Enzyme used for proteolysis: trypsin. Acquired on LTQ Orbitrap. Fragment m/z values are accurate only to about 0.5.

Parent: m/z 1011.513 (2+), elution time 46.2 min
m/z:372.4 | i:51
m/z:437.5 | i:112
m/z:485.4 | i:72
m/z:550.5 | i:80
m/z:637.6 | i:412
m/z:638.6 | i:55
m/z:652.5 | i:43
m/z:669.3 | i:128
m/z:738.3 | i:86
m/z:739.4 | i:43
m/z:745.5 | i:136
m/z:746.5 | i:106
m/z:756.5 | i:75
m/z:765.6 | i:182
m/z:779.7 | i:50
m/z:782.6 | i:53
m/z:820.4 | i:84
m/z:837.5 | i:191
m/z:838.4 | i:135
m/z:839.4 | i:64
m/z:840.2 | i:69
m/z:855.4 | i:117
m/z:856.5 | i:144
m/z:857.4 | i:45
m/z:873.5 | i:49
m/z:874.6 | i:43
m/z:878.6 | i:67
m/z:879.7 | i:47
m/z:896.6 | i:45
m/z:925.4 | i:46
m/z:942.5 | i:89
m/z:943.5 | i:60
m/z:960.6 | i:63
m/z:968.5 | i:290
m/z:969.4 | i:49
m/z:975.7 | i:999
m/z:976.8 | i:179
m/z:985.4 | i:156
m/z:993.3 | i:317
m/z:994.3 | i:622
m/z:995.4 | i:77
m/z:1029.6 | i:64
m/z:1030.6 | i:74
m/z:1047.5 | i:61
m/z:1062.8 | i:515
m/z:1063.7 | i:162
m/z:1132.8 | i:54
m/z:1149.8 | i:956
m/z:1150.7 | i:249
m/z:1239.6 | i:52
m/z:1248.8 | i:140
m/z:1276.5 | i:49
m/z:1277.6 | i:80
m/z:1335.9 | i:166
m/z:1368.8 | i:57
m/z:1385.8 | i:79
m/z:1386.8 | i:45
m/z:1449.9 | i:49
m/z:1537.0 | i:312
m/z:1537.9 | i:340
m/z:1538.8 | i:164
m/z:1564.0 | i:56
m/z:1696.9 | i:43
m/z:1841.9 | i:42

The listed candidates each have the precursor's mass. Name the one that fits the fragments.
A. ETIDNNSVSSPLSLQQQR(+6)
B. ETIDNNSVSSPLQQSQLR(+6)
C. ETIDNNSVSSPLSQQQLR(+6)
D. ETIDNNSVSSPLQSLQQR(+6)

D; ETIDNNSVSSPLQSLQQR(+6).

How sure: near certain
What each peak is: y8 = 975.7 | y10 = 1149.8 | y9 = 1062.8 | y5 = 637.6 | y10 M+1 = 1150.7 | y6 = 765.6 | y8 M+1 = 976.8 | y12 = 1335.9 | y9 M+1 = 1063.7 | b8-NH3 = 856.5 | y11 = 1248.8 | b6-H2O = 669.3 | b8-H2O = 855.4 | y3 = 437.5 | b9-H2O = 942.5 | y4 = 550.5 | b13 = 1385.8 | b7-H2O = 756.5 | b10-NH3 = 1030.6 | y15^2 = 840.2 | y7 = 878.6 | b10-H2O = 1029.6 | b9 = 960.6 | b10 = 1047.5 | b13-NH3 = 1368.8 | y14 = 1564.0 | y5 M+1 = 638.6 | y10-NH3 = 1132.8 | y14^2 = 782.6 | b8 = 873.5 | y13 = 1449.9 | y7 M+1 = 879.7 | b8-NH3 M+1 = 857.4 | b13 M+1 = 1386.8 | y16^2 = 896.6 | b16-NH3 = 1696.9 | b17 = 1841.9